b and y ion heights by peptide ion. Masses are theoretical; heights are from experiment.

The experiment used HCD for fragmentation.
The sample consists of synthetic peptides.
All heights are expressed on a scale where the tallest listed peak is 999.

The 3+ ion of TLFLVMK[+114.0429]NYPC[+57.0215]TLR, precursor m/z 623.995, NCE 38
{175.119, 140} [y1]
{215.139, 420} [b2]
{288.203, 60} [y2]
{323.671, 80} [y5(2+)]
{362.207, 140} [b3]
{389.251, 60} [y3]
{475.292, 20} [b4]
{549.281, 120} [y4]
{583.293, 30} [y8(2+)]
{646.334, 999} [y5]
{648.813, 50} [y9(2+)]
{698.347, 30} [y10(2+)]
{809.397, 300} [y6]
{923.440, 519} [y7]
{1165.578, 170} [y8]
{1296.619, 170} [y9]
{1395.687, 70} [y10]

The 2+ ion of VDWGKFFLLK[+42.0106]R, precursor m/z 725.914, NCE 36
{175.119, 160} [y1]
{215.103, 50} [b2]
{345.224, 90} [y2]
{401.182, 20} [b3]
{458.203, 60} [b4]
{458.309, 140} [y3]
{497.316, 70} [y7(2+)]
{525.827, 60} [y8(2+)]
{571.393, 220} [y4]
{586.298, 10} [b5]
{618.866, 140} [y9(2+)]
{676.380, 70} [y10(2+)]
{718.461, 569} [y5]
{733.367, 30} [b6]
{865.529, 999} [y6]
{880.435, 10} [b7]
{993.624, 180} [y7]
{1050.646, 500} [y8]
{1236.725, 100} [y9]
{1351.752, 30} [y10]

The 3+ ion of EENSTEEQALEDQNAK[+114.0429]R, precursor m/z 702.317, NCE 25
{175.119, 430} [y1]
{259.092, 589} [b2]
{301.672, 30} [y4(2+)]
{365.701, 80} [y5(2+)]
{373.135, 160} [b3]
{417.257, 270} [y2]
{423.215, 230} [y6(2+)]
{460.167, 90} [b4]
{487.736, 310} [y7(2+)]
{488.294, 300} [y3]
{544.278, 320} [y8(2+)]
{561.215, 90} [b5]
{579.797, 410} [y9(2+)]
{602.337, 559} [y4]
{643.826, 310} [y10(2+)]
{708.347, 649} [y11(2+)]
{730.395, 360} [y5]
{772.869, 929} [y12(2+)]
{819.300, 50} [b7]
{823.392, 989} [y13(2+)]
{845.422, 909} [y6]
{866.908, 559} [y14(2+)]
{923.930, 699} [y15(2+)]
{947.359, 110} [b8]
{974.465, 999} [y7]
{988.451, 40} [y16(2+)]
{1018.396, 170} [b9]
{1087.549, 420} [y8]
{1131.480, 40} [b10]
{1158.586, 270} [y9]
{1286.645, 50} [y10]
{1415.687, 40} [y11]

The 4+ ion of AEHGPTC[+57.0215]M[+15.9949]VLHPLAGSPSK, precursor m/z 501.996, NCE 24
{147.113, 50} [y1]
{166.102, 10} [y3(2+)]
{201.087, 40} [b2]
{234.145, 10} [y2]
{297.138, 61} [b6(2+)]
{331.198, 91} [y3]
{338.146, 61} [b3]
{369.217, 10} [y11(3+)]
{377.153, 192} [b7(2+)]
{378.716, 555} [y8(2+)]
{395.167, 61} [b4]
{417.187, 10} [b11(3+)]
{418.230, 71} [y4]
{447.246, 182} [y9(2+)]
{450.671, 161} [b8(2+)]
{471.572, 222} [y13(3+)]
{475.251, 111} [y5]
{487.232, 30} [b13(3+)]
{500.205, 71} [b9(2+)]
{503.788, 383} [y10(2+)]
{505.255, 20} [y14(3+)]
{537.606, 20} [y15(3+)]
{546.288, 262} [y6]
{553.322, 565} [y11(2+)]
{556.613, 40} [y16(3+)]
{593.268, 232} [b6]
{602.299, 50} [y17(3+)]
{625.276, 151} [b11(2+)]
{626.840, 999} [y12(2+)]
{645.313, 30} [y18(3+)]
{659.372, 50} [y7]
{706.855, 272} [y13(2+)]
{730.345, 20} [b13(2+)]
{753.298, 91} [b7]
{756.425, 353} [y8]
{794.374, 30} [b15(2+)]
{837.890, 20} [b16(2+)]
{893.484, 40} [y9]
{900.334, 50} [b8]
{1006.568, 20} [y10]
{1112.486, 30} [b10]

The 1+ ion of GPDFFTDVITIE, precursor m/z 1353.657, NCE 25
{665.293, 140} [b6]
{780.320, 290} [b7]
{879.388, 999} [b8]
{992.472, 959} [b9]
{1093.520, 440} [b10]
{1206.604, 340} [b11]

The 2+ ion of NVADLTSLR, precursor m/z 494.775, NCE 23
{214.119, 340} [b2]
{285.156, 70} [b3]
{375.235, 30} [y3]
{400.183, 30} [b4]
{437.753, 20} [y8(2+)]
{476.283, 90} [y4]
{513.267, 20} [b5]
{589.367, 80} [y5]
{704.394, 220} [y6]
{775.431, 999} [y7]

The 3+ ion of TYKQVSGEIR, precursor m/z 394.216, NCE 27
{175.119, 140} [y1]
{237.637, 20} [y4(2+)]
{261.140, 30} [b4(2+)]
{265.118, 100} [b2]
{281.153, 70} [y5(2+)]
{288.203, 529} [y2]
{354.190, 30} [b6(2+)]
{393.213, 70} [b3]
{417.246, 140} [y3]
{458.764, 340} [y8(2+)]
{474.267, 949} [y4]
{521.272, 320} [b4]
{561.299, 999} [y5]
{620.340, 80} [b5]
{660.367, 230} [y6]
{788.426, 280} [y7]

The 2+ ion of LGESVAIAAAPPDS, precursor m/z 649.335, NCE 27
{106.050, 10} [y1]
{300.155, 30} [b3]
{318.130, 100} [y3]
{415.182, 999} [y4]
{486.219, 110} [y5]
{557.293, 60} [b6]
{628.294, 90} [y7]
{670.377, 40} [b7]
{741.414, 30} [b8]
{812.451, 40} [b9]
{883.488, 60} [b10]

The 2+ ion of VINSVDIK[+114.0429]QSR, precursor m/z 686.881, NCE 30
{175.119, 40} [y1]
{213.160, 330} [b2]
{262.151, 90} [y2]
{327.203, 150} [b3]
{390.210, 170} [y3]
{414.235, 90} [b4]
{480.267, 50} [y7(2+)]
{513.303, 20} [b5]
{523.783, 80} [y8(2+)]
{580.805, 240} [y9(2+)]
{628.330, 70} [b6]
{632.347, 310} [y4]
{637.347, 80} [y10(2+)]
{745.432, 280} [y5]
{860.458, 999} [y6]
{959.527, 350} [y7]
{1046.559, 470} [y8]
{1160.602, 899} [y9]
{1273.686, 20} [y10]

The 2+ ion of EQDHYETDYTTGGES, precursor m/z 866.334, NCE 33
{106.050, 100} [y1]
{235.092, 160} [y2]
{258.108, 20} [b2]
{292.114, 90} [y3]
{349.135, 160} [y4]
{373.135, 30} [b3]
{450.183, 220} [y5]
{509.691, 100} [b8(2+)]
{510.194, 400} [b4]
{551.231, 100} [y6]
{591.223, 90} [b9(2+)]
{641.747, 70} [b10(2+)]
{673.258, 440} [b5]
{680.270, 20} [y12(2+)]
{802.300, 420} [b6]
{903.348, 220} [b7]
{1018.375, 999} [b8]
{1181.438, 460} [b9]
{1282.486, 170} [b10]
{1383.534, 30} [b11]
{1440.555, 40} [b12]
{1497.576, 50} [b13]

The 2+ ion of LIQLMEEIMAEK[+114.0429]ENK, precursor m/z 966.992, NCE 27
{147.113, 60} [y1]
{227.175, 190} [b2]
{261.156, 180} [y2]
{355.234, 999} [b3]
{390.198, 100} [y3]
{468.318, 430} [b4]
{599.359, 100} [b5]
{632.336, 290} [y4]
{728.401, 90} [b6]
{761.379, 260} [y5]
{832.416, 659} [y6]
{857.444, 230} [b7]
{963.456, 649} [y7]
{970.528, 180} [b8]
{1076.541, 410} [y8]
{1101.568, 80} [b9]
{1205.583, 250} [y9]
{1334.626, 340} [y10]
{1465.666, 240} [y11]

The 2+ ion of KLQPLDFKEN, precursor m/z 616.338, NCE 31
{133.061, 50} [y1]
{242.186, 30} [b2]
{262.103, 20} [y2]
{370.245, 999} [b3]
{390.198, 120} [y3]
{431.719, 60} [y7(2+)]
{467.298, 20} [b4]
{537.267, 130} [y4]
{550.311, 50} [b9(2+)]
{580.382, 20} [b5]
{652.294, 80} [y5]
{695.409, 40} [b6]
{765.378, 30} [y6]
{842.477, 50} [b7]
{862.430, 999} [y7]
{970.572, 20} [b8]

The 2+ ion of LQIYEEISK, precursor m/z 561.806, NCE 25
{147.113, 10} [y1]
{234.145, 40} [y2]
{242.150, 699} [b2]
{347.229, 20} [y3]
{355.234, 90} [b3]
{384.692, 20} [y6(2+)]
{441.234, 10} [y7(2+)]
{476.271, 30} [y4]
{505.264, 60} [y8(2+)]
{605.314, 70} [y5]
{768.377, 400} [y6]
{881.461, 999} [y7]
{1009.520, 50} [y8]